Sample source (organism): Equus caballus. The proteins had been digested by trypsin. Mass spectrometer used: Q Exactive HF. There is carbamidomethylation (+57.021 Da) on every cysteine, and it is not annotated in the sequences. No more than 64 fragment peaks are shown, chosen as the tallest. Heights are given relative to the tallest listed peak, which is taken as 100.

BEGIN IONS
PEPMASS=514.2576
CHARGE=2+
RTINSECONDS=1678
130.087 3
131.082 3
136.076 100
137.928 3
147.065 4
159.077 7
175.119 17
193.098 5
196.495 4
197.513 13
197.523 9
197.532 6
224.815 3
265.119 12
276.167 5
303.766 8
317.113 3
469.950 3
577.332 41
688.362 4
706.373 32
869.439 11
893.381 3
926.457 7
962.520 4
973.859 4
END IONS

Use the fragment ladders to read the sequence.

The precursor ion (m/z 514.2576, charge 2+) has a neutral mass of 1026.501 Da.

From the C-terminus, the y series, with water plus one proton (19.018) as its origin:
y1 175.119: +156.101 = R
y2 276.167: +101.048 = T
y(n) 577.332: +301.165 = an unread stretch
y(n) 706.373: +129.041 = possibly E
y(n) 869.439: +163.066 = Y
y(n) 926.457: +57.018 = G
Delta mass, final y ion to intact peptide (MH+): 101.05 = T

The steps fix TGY[129.041 Da][301.165 Da]TR, where a mass stands for residues that they leave open.

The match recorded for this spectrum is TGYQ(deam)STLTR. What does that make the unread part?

Q(deam) weighs 129.043, for the gap of 129.041.
STL weighs 301.164, for the gap of 301.165.
The whole peptide comes to 1026.498 Da, against 1026.501 measured.

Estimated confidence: 0.99
Peak annotations: a_2 at 131.082; imm Y at 136.076; b_2 at 159.077; y_1 at 175.119; y_2 at 276.167; y_5 at 577.332; y_6-H2O at 688.362; y_6 at 706.373; y_7 at 869.439; y_8 at 926.457